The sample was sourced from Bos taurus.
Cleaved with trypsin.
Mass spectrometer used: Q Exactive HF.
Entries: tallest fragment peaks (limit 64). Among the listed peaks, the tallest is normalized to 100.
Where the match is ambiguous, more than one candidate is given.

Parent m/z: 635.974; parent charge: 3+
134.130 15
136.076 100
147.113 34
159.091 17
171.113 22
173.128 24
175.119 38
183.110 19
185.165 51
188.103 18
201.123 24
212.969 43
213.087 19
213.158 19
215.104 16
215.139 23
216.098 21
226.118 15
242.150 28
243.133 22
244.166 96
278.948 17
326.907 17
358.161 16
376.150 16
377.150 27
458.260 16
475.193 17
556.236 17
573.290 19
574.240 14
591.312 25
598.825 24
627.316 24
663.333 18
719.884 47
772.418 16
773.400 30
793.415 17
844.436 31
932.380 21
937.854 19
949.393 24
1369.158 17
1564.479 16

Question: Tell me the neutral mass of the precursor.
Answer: First m/z − 1.00728, then × 3: 1904.900 Da.

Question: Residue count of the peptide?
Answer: 18 amino acid residues.

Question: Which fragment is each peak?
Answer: 147.113 -> y1+ +K | 244.166 -> y2+ +P | 458.260 -> y4+ +VN[Deamidated] | 573.290 -> y5+ +D | 773.400 -> y7+ +TV | 844.436 -> y8+ +A | 216.098 -> b2+ +NT | 574.240 -> b6+ | 949.393 -> b9+ +PDY | 556.236 -> b6-H2O+ | 932.380 -> b9-NH3+ | 188.103 -> a2+ | 376.150 -> PDY internal | 136.076 -> immonium Y

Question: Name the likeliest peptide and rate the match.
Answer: NTGTEAPDYLATVDVN[Deamidated]PK
Confidence: 98%
Alternative assignments: none in contention

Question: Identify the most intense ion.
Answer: At m/z 136.076 the ion is immonium Y, which denotes the immonium ion of tyrosine.